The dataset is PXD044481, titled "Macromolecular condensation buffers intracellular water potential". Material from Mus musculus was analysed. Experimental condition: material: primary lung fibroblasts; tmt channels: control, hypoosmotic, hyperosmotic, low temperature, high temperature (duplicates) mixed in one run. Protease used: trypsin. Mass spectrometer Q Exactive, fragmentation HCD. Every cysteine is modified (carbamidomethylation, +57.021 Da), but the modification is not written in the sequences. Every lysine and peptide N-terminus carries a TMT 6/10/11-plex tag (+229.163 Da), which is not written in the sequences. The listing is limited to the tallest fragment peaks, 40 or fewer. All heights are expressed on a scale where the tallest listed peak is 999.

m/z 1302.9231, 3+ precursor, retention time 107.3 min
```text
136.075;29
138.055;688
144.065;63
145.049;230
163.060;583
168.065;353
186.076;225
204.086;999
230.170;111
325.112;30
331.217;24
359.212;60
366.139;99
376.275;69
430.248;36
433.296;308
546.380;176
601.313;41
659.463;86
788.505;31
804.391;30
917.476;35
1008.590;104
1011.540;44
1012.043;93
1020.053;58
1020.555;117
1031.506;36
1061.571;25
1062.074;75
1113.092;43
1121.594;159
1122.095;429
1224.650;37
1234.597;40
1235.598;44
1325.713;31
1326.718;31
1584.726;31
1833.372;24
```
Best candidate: EAGNITTDGYEILGK carrying about 1867 Da of N-glycan of unsettled composition, taking the precursor as the M+1 isotope peak
Estimated probability: 0.90
Matched peaks:
136.08,imm(Y)
138.06,HexNAc fragment
144.07,HexNAc fragment
168.07,HexNAc-2H2O
186.08,HexNAc-H2O
204.09,HexNAc
230.17,whole tag
331.22,a1
359.21,b1
366.14,HexHexNAc
376.28,y1
430.25,b2
433.30,y2
546.38,y3
601.31,b4
659.46,y4
788.51,y5
1008.59,y7
1020.05,Y0++
1020.56,Y0++ 13C
1121.59,Y1++
1325.71,y10
1326.72,y10 13C